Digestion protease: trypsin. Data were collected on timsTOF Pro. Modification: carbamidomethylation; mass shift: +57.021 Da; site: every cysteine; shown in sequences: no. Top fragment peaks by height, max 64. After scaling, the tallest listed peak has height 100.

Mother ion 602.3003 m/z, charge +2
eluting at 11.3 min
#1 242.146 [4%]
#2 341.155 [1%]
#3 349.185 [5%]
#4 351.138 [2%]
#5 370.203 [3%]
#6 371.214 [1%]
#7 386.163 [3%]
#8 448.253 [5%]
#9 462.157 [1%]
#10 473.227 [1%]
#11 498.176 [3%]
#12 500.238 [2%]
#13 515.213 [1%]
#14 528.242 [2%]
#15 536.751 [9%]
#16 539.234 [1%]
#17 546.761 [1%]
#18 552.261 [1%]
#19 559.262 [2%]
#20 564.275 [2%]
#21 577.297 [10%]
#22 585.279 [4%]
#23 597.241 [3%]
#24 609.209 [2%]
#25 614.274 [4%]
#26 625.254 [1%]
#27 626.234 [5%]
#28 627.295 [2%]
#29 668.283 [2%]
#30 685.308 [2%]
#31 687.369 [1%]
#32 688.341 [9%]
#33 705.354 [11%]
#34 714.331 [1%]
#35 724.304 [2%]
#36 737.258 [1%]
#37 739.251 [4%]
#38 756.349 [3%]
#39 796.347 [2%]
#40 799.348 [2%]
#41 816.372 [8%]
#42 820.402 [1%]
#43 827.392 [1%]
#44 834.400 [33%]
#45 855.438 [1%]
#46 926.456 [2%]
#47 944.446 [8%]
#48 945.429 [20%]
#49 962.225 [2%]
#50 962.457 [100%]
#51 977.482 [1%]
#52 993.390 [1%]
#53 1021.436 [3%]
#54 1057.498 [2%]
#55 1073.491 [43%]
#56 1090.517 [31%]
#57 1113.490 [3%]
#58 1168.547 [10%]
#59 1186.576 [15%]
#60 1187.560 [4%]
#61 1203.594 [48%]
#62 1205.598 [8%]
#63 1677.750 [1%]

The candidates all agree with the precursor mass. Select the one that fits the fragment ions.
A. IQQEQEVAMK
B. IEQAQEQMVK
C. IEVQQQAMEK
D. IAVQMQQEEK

Answer: A (IQQEQEVAMK). Ion matches (b and y): 12 for A, 3 for B, 2 for C and 2 for D.

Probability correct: 0.99
Labelled peaks: [(242.146, "b2"), (349.185, "y3"), (370.203, "b3"), (386.163, "int. QQE"), (448.253, "y4"), (473.227, "y8-NH3++"), (536.751, "y9-H2O++"), (577.297, "y5"), (627.295, "b5"), (688.341, "y6-NH3"), (705.354, "y6"), (756.349, "b6"), (816.372, "y7-H2O"), (834.400, "y7"), (926.456, "b8"), (944.446, "y8-H2O"), (945.429, "y8-NH3"), (962.457, "y8"), (1057.498, "b9"), (1073.491, "y9-NH3"), (1090.517, "y9"), (1203.594, "prec")]